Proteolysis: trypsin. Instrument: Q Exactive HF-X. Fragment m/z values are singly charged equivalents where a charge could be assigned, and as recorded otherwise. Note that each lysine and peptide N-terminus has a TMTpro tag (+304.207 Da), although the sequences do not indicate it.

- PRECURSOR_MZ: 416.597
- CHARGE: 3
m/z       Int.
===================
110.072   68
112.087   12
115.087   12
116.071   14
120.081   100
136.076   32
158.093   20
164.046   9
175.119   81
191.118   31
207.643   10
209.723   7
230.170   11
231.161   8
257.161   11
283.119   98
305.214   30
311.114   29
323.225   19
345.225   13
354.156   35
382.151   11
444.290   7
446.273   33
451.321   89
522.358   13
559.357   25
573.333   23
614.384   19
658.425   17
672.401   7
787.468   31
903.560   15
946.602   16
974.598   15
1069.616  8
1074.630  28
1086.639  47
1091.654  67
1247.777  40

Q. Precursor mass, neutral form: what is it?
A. In daltons, 1246.769, from (m/z − 1.00728) × 3.

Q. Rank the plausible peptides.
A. REVITAVR
Posterior probability: 99%
Not ruled out: n/a

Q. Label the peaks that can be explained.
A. immonium R-NH3 = 112.087, y1-NH3 = 158.093, y1 = 175.119, b1^2 = 231.161, y2-NH3 = 257.161, whole tag = 305.214, y3 = 345.225, y4 = 446.273, y5 = 559.357, b2-NH3 = 573.333, y6 = 658.425, b3-NH3 = 672.401, y7 = 787.468, b5 = 903.560, a6 = 946.602, b6 = 974.598, parent = 1247.777

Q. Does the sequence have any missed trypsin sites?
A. The enzyme failed to cut after R1, giving a count of 1.

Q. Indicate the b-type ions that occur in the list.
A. b1, b5 and b6.

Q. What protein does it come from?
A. Collagen alpha-3(VI) chain (COL6A3, P12111), residues 506 to 513.